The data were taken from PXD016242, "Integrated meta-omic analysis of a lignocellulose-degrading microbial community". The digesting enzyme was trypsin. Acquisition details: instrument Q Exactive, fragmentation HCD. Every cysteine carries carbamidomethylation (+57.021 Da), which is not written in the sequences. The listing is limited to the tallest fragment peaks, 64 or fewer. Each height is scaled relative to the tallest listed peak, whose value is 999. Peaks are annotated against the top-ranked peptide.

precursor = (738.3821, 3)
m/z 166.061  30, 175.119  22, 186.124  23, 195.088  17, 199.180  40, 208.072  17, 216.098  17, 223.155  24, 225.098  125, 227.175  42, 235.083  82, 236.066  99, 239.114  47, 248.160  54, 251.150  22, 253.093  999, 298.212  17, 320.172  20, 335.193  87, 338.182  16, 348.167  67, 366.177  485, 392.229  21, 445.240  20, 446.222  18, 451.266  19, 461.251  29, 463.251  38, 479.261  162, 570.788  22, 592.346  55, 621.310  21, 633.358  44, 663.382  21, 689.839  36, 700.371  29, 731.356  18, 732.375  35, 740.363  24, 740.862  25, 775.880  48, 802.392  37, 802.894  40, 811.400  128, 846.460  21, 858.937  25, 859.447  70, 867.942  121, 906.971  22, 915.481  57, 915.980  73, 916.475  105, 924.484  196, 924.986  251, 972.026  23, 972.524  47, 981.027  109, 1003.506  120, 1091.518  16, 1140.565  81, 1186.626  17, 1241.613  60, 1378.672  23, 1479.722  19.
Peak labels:
253.093 b2
366.177 b3
924.986 y18^2 M+1
924.484 y18^2
479.261 b4
811.400 y16^2
225.098 a2
867.942 y17^2
1003.506 y10
981.027 y19^2
916.475 y9
335.193 y3
235.083 b2-18
1140.565 y11
915.980 y18-17^2
859.447 y8
348.167 b3-18
1241.613 y12
915.481 y18-18^2
592.346 b5
248.160 y2
775.880 y15^2
972.524 b9
239.114 internal TH
633.358 y6
227.175 internal IL
199.180 internal IL-28
802.894 y16-17^2
463.251 y4
802.392 y16-18^2
689.839 y13^2
732.375 prec-18^3
461.251 b4-18
858.937 y17-18^2
740.862 y14^2 M+1
740.363 y14^2
223.155 internal HI-28
1378.672 y13
972.026 y19-18^2
251.150 internal HI
570.788 y11^2
663.382 b6
621.310 y12^2
445.240 y4-18
1479.722 y14
451.266 a4
446.222 y4-17
731.356 y14-18^2
216.098 internal QS
298.212 internal LIA
338.182 a3
What it could be:
1. DHILIAATHTHSGPEGLQSTK, probability 99%
Monoisotopic mass: 2212.1236 Da
Intensity explained: 92%
Backbone bonds with an ion: 16 of 20
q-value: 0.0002
From protein: Neutral ceramidase (COPRO5265_1503, B5Y681)